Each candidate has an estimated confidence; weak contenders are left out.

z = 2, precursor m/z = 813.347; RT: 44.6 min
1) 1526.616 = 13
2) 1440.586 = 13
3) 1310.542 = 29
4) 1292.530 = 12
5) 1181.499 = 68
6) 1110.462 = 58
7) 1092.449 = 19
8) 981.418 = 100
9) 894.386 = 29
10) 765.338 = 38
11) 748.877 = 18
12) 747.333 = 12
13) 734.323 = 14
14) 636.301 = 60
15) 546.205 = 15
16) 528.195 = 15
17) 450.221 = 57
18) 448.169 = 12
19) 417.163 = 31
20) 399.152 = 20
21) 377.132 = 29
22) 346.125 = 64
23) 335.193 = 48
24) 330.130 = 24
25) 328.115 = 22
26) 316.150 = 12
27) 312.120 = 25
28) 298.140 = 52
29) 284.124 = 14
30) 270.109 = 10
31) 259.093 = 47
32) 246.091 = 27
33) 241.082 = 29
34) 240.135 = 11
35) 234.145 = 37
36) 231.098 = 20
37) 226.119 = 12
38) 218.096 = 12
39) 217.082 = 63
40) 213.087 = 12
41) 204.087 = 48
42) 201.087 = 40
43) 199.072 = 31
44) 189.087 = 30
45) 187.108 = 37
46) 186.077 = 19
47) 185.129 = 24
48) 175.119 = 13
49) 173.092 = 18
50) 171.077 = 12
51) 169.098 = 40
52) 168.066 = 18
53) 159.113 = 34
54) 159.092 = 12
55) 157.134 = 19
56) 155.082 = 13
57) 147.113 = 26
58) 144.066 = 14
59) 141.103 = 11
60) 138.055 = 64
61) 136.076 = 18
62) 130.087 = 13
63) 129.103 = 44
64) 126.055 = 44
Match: VSEEAESQ(+0.98)Q(+0.98)WDTSK
ID confidence: 99%
Close rivals: n/a
Modifications: deamidation on Q8 and deamidation on Q9
Formula: C67H100N16O31
Calculated mass: 1624.6740 Da
Intensity explained: 71%
Backbone bonds with an ion: 13 of 13
Protein match: Spectrin beta chain, non-erythrocytic 1 (Sptbn1, Q62261)
Species: Mus musculus
Measured neutral mass: 1624.679 Da
Matched peaks:
| m/z | ion |
|---|---|
| 147.113 | y1 +K |
| 234.145 | y2 +S |
| 335.193 | y3 +T |
| 450.221 | y4 +D |
| 636.301 | y5 +W |
| 765.338 | y6 +Q(+0.98) |
| 894.386 | y7 +Q(+0.98) |
| 981.418 | y8 +S |
| 1110.462 | y9 +E |
| 1181.499 | y10 +A |
| 1310.542 | y11 +E |
| 1526.616 | y13 +SE |
| 187.108 | b2 +VS |
| 316.150 | b3 +E |
| 129.103 | y1-H2O |
| 130.087 | y1-NH3 |
| 747.333 | y6-H2O |
| 1092.449 | y9-H2O |
| 1292.530 | y11-H2O |
| 169.098 | b2-H2O |
| 298.140 | b3-H2O |
| 159.113 | a2 |
| 171.077 | int(TS-H2O) |
| 173.092 | int(EA-CO) |
| 189.087 | int(TS) |
| 199.072 | int(SE-H2O) |
| 201.087 | int(EA) |
| 217.082 | int(SE) |
| 231.098 | int(EE-CO) |
| 241.082 | int(EE-H2O) |
| 259.093 | int(EE) |
| 312.120 | int(EEA-H2O) |
| 328.115 | int(SEE-H2O) |
| 330.130 | int(EEA) |
| 346.125 | int(SEE) |
| 417.163 | int(SEEA) |
| 159.092 | immonium W |

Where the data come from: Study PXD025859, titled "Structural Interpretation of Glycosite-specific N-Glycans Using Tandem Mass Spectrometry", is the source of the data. Conditions of this sample: organism: Mus musculus; material: brain; treatment: sialidase. Peptides were generated by digestion with trypsin. The fragmentation method was HCD, and the measurements were made on Orbitrap Fusion Lumos.